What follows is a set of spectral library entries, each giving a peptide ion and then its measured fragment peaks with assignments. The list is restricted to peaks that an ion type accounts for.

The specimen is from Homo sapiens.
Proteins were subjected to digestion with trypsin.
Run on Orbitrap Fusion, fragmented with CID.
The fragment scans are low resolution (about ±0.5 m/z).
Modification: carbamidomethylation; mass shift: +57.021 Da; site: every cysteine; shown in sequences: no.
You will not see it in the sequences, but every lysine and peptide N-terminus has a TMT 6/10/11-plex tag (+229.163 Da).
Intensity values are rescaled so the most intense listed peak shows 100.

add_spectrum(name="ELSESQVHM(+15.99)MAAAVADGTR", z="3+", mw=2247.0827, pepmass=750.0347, peak_mz=np.array([570.5,618.3,623.9,644.0,688.3,689.3,709.4,760.4,780.7,815.7,831.3,865.5,903.3,958.5,962.2,1002.3,1109.2]), rel_int=np.array([100,29,57,97,28,45,66,44,85,68,47,32,41,69,62,82,26]), assignment=["b8++","y6","y12++","b9++","b4","y7","b10++","y8","y15++ or b12++","b13++","y9","b14++","b6","b16++","y10","b7","y11"])
How sure: fairly high
Alternative assignments: ELSESQVHMM(+15.99)AAAVADGTR (very low)